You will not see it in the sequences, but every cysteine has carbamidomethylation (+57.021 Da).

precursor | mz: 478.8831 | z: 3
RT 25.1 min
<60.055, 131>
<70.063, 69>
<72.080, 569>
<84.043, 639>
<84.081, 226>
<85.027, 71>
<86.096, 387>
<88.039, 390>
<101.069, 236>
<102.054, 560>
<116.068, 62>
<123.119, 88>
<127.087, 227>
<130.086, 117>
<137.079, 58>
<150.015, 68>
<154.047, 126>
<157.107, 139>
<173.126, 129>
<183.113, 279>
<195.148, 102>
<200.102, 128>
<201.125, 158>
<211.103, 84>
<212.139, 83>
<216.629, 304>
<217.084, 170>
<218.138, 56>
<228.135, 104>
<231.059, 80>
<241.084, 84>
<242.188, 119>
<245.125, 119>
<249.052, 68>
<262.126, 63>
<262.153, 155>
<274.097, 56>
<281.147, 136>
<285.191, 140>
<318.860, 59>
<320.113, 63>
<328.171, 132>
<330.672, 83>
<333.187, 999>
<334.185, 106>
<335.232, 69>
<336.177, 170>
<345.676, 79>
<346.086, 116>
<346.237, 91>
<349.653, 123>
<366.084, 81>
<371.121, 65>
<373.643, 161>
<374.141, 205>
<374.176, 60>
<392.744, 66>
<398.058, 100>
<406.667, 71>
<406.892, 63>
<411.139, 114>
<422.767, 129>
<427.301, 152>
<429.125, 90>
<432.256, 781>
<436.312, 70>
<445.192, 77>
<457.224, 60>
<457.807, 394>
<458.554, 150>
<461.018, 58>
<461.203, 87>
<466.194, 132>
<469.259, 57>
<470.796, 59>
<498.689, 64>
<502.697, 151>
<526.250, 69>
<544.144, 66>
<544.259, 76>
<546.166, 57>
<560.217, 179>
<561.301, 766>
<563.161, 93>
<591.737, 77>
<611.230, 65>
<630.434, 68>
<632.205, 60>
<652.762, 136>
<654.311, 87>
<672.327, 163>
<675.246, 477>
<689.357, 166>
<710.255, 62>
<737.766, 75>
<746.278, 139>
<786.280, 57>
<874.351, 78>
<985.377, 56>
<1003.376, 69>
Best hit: LSEDDDAQEVASR
Confidence in the match: 99%
Could also be: none found
Mods: none | Formula: C56H91N17O27 | Calculated monoisotopic mass: 1433.6270 Da | Mass error: +0.3 ppm | Cleavages seen: 9 of 12 | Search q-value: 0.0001 | From protein: Large ribosomal subunit protein uL23 (rplW, I3R7Q7) | Residues: 67-79 | Protein's organism: Haloferax mediterranei | Observed mass: 1433.627 Da | Residues the ladder does not order: L1-S2, E3-D4, S12-R13
Assigned peaks: 72.080: immonium V, 84.043: immonium E-H2O, 86.096: immonium L/I, 88.039: immonium D, 101.069: immonium Q, 102.054: immonium E, 157.107: y1-H2O, 173.126: a2, 183.113: b2-H2O, 200.102: internal-AQ, 201.125: b2, 216.629: y4++, 231.059: internal-DD, 245.125: y2-NH3, 262.153: y2, 333.187: y3, 336.177: y6-H2O++, 346.086: internal-DDD, 432.256: y4, 445.192: b4, 560.217: b5, 561.301: y5, 652.762: y12-NH3++, 672.327: y6-NH3, 675.246: b6, 689.357: y6, 746.278: b7, 874.351: b8, 985.377: b9-H2O, 1003.376: b9

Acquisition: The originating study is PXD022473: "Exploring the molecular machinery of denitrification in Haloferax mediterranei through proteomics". organism=Haloferax mediterranei ATCC 33500. Recorded for this sample: strain: R-4 (ATCC 33500); material: membrane fraction (detergent micelles); genotype: wild type; treatment: anaerobic with 50 mM nitrate (denitrifying); time: 6 days anaerobic incubation; medium: 20% salt water with 0.5% yeast extract; extract: Triton X-100 solubilised membrane proteins; method: reversed-phase peptide LC, positive ESI QTOF, Auto MS/MS. Proteins were subjected to digestion with trypsin. Fragmentation technique: CID.